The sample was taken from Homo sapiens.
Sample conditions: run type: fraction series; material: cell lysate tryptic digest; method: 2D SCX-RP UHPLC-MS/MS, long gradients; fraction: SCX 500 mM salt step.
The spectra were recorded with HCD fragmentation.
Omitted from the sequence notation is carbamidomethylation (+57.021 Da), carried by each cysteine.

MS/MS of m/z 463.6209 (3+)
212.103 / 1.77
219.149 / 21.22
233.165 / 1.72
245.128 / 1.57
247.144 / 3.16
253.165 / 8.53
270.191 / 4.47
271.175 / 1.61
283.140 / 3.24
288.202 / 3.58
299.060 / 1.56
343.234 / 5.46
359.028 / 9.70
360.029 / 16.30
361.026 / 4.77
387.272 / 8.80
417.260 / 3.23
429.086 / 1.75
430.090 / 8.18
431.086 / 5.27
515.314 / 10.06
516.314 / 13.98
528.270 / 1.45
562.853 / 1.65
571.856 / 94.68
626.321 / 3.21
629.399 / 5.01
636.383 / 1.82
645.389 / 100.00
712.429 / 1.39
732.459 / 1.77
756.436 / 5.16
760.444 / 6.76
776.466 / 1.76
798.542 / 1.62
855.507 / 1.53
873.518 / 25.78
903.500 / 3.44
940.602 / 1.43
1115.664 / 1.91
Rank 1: VFLRPFLEVIR
Estimated confidence: 0.99
Monoisotopic mass: 1387.8340 Da
Precursor mass error: +4.9 ppm
Matched intensity: 72%
Backbone bonds with an ion: 8 of 10
Observed mass: 1387.841 Da
Fragment annotation:
212.103 / 1.77 [n/a]
219.149 / 21.22 [a2+]
233.165 / 1.72 [n/a]
245.128 / 1.57 [int(PF)]
247.144 / 3.16 [b2+]
253.165 / 8.53 [n/a]
270.191 / 4.47 [y2-H2O+]
271.175 / 1.61 [y2-NH3+]
283.140 / 3.24 [n/a]
288.202 / 3.58 [y2+]
299.060 / 1.56 [n/a]
343.234 / 5.46 [n/a]
359.028 / 9.70 [n/a]
360.029 / 16.30 [n/a]
361.026 / 4.77 [n/a]
387.272 / 8.80 [y3+]
417.260 / 3.23 [int(FLR)]
429.086 / 1.75 [n/a]
430.090 / 8.18 [n/a]
431.086 / 5.27 [n/a]
515.314 / 10.06 [y8++]
516.314 / 13.98 [y4+]
528.270 / 1.45 [n/a]
562.853 / 1.65 [y9-H2O++]
571.856 / 94.68 [y9++]
626.321 / 3.21 [n/a]
629.399 / 5.01 [y5+]
636.383 / 1.82 [y10-H2O++]
645.389 / 100.00 [y10++]
712.429 / 1.39 [n/a]
732.459 / 1.77 [a6+]
756.436 / 5.16 [n/a]
760.444 / 6.76 [b6+]
776.466 / 1.76 [y6+]
798.542 / 1.62 [n/a]
855.507 / 1.53 [y7-H2O+]
873.518 / 25.78 [n/a]
903.500 / 3.44 [n/a]
940.602 / 1.43 [n/a]
1115.664 / 1.91 [n/a]